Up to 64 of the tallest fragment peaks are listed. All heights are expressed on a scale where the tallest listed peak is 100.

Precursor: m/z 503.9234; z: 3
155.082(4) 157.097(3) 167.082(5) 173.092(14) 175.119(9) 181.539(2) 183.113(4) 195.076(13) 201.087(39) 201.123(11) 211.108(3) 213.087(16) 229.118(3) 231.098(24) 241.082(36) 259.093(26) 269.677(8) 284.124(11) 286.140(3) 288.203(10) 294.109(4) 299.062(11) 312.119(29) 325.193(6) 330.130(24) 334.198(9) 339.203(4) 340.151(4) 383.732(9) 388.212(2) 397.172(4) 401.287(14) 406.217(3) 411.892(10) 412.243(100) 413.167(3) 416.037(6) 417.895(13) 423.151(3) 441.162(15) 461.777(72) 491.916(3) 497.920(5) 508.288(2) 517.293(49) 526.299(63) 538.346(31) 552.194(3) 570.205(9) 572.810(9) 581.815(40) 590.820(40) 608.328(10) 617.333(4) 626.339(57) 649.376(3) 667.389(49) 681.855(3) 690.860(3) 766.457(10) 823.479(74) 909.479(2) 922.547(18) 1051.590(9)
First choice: EEAEEVGVEHLLR (almost certain)
Modifications: none
Molecular formula: C64H104N18O24
Calculated monoisotopic mass: 1508.7471 Da
Share of listed intensity explained: 87%
Protein: 26S proteasome non-ATPase regulatory subunit 7 (PSMD7, P51665)
Organism: Homo sapiens
Observed mass: 1508.748 Da
Termini: one end was not made by the enzyme
Annotation: 175.119 = y1, 288.203 = y2, 401.287 = y3, 538.346 = y4, 269.677 = y4++, 667.389 = y5, 334.198 = y5++, 766.457 = y6, 383.732 = y6++, 823.479 = y7, 412.243 = y7++, 922.547 = y8, 461.777 = y8++, 1051.590 = y9, 526.299 = y9++, 590.820 = y10++, 626.339 = y11++, 417.895 = y11+++, 690.860 = y12++, 259.093 = b2, 330.130 = b3, 649.376 = y5-H2O, 325.193 = y5-H2O++, 517.293 = y9-H2O++, 581.815 = y10-H2O++, 617.333 = y11-H2O++, 681.855 = y12-H2O++, 241.082 = b2-H2O, 312.119 = b3-H2O, 441.162 = b4-H2O, 570.205 = b5-H2O, 231.098 = a2, 497.920 = parent-H2O+++, 157.097 = internal-VG, 173.092 = internal-EA-CO, 201.087 = internal-EA, 201.123 = internal-EV-CO, 211.108 = internal-EV-H2O, 229.118 = internal-EV, 286.140 = internal-EVG

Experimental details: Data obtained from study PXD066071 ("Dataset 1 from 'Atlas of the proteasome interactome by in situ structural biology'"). The sample material stems from Homo sapiens. The protein sample was treated with trypsin for digestion. Which instrument? Orbitrap Eclipse.